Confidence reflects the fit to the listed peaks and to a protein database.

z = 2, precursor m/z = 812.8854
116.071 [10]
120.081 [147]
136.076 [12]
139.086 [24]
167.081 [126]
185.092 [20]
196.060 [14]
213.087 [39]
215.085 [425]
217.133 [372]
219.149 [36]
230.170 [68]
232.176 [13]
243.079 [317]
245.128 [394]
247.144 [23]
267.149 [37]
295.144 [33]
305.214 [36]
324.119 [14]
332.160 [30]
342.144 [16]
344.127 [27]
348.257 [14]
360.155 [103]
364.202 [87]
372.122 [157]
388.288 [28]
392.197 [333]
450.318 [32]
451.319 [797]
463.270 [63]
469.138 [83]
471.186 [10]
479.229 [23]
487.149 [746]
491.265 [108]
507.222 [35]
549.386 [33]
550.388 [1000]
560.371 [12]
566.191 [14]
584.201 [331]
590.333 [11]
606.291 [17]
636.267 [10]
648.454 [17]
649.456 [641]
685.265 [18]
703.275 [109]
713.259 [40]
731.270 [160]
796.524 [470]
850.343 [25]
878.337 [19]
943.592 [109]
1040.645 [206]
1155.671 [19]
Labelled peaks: {"y1 +K(tmtpro)": 451.319, "y2 +V": 550.388, "y3 +V": 649.456, "y4 +F": 796.524, "y5 +F": 943.592, "y6 +P": 1040.645, "y7 +D": 1155.671, "b2-H3PO4": 243.079, "b3-H3PO4": 372.122, "b4-H3PO4": 487.149, "b5-H3PO4": 584.201, "b6-H3PO4": 731.270, "b7-H3PO4": 878.337, "internal DP-CO": 185.092, "internal DP": 213.087, "internal PF-CO": 217.133, "internal FV-CO": 219.149, "internal PF": 245.128, "internal FV": 247.144, "internal FF-CO": 267.149, "internal FF": 295.144, "internal DPF": 360.155, "internal PFF": 392.197, "internal PFFV": 491.265, "internal DPFF": 507.222, "internal PFFVV": 590.333, "imm F": 120.081, "tag ion": 305.214}
Peptide call: (ac)-S(ph)MEDPFFVVK(tmtpro)
Estimated confidence: almost certain, 99%
Molecular formula: C66[13C]7H111N12[15N]2O23PS | Calculated mass: 1623.7580 Da | Mass error: -1.1 ppm | Matched intensity: 83% | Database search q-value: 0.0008 | Source protein: Syntaxin-6 (Stx6, Q63635) | Organism: Rattus norvegicus | Residues the ladder does not order: S1-E3

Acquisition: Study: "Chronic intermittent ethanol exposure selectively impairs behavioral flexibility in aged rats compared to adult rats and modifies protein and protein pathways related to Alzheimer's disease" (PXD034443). Sample species: Rattus norvegicus. Conditions of this sample: material: hippocampus; time: young adult (8 weeks old at start); extract: phosphopeptide enrichment; tmt mix: ethanol gavage and water gavage rats; fraction: 3. The proteins were cleaved with trypsin. Spectrometer: Q Exactive HF.